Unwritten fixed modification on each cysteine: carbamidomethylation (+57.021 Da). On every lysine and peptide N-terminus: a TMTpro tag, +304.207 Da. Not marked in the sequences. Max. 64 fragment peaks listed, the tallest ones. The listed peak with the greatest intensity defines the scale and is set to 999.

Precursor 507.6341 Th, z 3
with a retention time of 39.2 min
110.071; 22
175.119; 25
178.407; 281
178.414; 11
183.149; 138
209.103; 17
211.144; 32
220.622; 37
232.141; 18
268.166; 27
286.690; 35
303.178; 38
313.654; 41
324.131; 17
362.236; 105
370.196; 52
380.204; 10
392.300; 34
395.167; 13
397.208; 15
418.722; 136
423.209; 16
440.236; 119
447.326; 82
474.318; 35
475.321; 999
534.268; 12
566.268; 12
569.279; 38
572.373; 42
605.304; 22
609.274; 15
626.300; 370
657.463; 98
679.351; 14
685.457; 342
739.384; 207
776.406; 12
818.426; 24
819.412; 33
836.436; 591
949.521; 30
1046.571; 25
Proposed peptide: GLPLPLGEHAGR
Chance of being right: 99%
Mods: only the fixed ones
Backbone bonds with an ion: 11 of 11
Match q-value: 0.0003
From protein: Enhancer of mRNA-decapping protein 3 (EDC3, Q96F86)
Residues: 462-473
Order not shown by the fragments: none
Peak labels:
m/z 110.071: Imm-H
m/z 175.119: y1
m/z 183.149: int. LP-CO
m/z 209.103: int. HA
m/z 211.144: int. LP
m/z 220.622: y4^2
m/z 232.141: y2
m/z 268.166: int. PLG
m/z 303.178: y3
m/z 313.654: y6^2
m/z 324.131: int. GEH
m/z 362.236: b1
m/z 370.196: y7^2
m/z 395.167: int. GEHA
m/z 397.208: int. PLGE
m/z 418.722: y8^2
m/z 423.209: y4-NH3
m/z 440.236: y4
m/z 447.326: a2
m/z 475.321: b2
m/z 534.268: int. PLGEH
m/z 569.279: y5
m/z 572.373: b3
m/z 605.304: int. PLGEHA
m/z 609.274: y6-NH3
m/z 626.300: y6
m/z 657.463: a4
m/z 685.457: b4
m/z 739.384: y7
m/z 818.426: y8-H2O
m/z 819.412: y8-NH3
m/z 836.436: y8
m/z 949.521: y9
m/z 1046.571: y10

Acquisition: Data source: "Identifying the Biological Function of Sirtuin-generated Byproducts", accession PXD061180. Species sampled: Homo sapiens. Experimental condition: strain: HCT116; material: cell lysate; extract: soluble fraction after 48-58 °C heat gradient; multiplexed treatments: water control, O-acetyl-ADP-ribose, ADP-ribose, nicotinamide, NAD, AMP (1 mM each). Protein cleavage by trypsin. These are HCD spectra acquired on Orbitrap Fusion Lumos.